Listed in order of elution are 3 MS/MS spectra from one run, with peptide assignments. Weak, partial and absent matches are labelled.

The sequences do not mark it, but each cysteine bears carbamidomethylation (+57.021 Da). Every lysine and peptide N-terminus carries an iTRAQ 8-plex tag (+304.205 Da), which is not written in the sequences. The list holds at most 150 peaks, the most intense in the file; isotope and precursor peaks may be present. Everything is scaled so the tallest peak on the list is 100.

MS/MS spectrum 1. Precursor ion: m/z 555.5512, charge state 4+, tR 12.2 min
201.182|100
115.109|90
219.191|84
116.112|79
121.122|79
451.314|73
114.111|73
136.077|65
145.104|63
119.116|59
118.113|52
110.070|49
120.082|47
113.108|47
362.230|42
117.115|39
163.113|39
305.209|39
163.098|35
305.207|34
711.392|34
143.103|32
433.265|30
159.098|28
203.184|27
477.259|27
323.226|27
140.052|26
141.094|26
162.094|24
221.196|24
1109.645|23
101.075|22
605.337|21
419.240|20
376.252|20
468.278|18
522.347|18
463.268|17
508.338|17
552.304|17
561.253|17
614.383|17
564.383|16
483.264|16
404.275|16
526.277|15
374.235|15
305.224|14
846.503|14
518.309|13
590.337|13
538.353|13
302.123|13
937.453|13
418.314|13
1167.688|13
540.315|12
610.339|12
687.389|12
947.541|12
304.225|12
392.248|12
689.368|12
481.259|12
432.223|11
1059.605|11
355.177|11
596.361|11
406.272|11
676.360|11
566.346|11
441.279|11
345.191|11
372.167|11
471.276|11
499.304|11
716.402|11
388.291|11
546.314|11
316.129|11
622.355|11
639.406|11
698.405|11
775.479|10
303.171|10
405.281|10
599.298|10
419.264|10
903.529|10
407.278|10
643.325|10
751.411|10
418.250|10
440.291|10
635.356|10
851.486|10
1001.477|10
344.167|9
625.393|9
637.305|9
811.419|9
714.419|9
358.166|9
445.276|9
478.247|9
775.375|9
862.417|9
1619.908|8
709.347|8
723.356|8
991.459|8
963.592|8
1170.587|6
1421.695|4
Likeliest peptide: no reliable match

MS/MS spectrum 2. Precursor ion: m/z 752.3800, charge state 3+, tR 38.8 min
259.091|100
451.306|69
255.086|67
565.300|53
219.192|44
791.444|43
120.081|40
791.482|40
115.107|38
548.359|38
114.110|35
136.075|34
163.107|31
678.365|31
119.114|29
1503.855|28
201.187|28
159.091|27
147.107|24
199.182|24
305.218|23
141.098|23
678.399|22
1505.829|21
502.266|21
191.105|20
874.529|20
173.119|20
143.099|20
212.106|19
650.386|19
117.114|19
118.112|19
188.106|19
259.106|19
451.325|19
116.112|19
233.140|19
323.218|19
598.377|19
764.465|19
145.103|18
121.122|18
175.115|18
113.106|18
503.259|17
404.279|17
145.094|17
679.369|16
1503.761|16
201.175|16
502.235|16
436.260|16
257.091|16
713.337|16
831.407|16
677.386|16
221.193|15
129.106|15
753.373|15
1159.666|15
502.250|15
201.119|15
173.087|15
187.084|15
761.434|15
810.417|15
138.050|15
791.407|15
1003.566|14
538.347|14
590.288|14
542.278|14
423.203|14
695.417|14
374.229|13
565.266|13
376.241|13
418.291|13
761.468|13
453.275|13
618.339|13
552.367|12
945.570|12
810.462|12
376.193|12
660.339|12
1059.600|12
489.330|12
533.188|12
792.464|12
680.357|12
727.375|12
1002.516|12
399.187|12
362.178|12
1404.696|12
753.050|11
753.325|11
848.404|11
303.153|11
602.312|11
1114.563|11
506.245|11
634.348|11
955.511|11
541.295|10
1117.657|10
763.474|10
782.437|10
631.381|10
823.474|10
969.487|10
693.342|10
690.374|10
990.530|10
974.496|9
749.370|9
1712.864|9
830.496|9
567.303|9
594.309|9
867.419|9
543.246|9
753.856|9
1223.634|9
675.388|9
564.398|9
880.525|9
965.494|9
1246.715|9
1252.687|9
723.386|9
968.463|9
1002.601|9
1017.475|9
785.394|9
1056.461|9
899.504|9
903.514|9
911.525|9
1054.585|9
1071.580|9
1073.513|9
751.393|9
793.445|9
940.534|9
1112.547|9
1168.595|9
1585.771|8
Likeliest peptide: no reliable match

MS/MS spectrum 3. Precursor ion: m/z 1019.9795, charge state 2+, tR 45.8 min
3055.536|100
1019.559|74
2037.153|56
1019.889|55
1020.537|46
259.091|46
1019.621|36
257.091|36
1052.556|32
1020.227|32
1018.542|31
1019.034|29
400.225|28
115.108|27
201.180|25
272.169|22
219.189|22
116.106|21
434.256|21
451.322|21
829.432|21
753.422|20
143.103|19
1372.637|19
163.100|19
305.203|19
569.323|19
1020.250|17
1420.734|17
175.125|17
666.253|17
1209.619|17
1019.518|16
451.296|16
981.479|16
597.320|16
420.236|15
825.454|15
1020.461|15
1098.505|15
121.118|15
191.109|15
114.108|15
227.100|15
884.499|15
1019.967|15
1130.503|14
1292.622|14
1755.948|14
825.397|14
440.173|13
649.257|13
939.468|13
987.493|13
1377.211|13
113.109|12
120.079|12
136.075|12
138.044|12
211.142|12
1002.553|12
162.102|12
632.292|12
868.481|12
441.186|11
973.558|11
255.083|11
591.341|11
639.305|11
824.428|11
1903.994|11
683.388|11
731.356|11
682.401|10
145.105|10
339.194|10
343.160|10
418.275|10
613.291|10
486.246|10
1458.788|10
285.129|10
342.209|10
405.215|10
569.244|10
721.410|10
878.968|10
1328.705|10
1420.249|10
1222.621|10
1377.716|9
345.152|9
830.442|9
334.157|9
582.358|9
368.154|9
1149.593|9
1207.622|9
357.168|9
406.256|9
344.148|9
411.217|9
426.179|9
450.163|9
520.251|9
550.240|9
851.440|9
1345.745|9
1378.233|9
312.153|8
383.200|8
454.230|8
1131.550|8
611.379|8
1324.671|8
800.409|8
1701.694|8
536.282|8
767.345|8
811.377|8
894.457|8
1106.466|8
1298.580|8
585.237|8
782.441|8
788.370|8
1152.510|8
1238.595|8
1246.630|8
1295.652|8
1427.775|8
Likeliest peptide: no reliable match

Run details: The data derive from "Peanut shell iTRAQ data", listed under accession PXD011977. The sample material stems from Arachis hypogaea. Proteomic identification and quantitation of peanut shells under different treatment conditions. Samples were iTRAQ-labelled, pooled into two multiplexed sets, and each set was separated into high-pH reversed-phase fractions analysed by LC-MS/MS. Conditions of this sample: run type: fraction series; material: shell; extract: high-pH reversed-phase peptide fraction; itraq channels: mixed treatment conditions. Proteolysis: trypsin. Tandem mass spectra were obtained on TripleTOF 5600.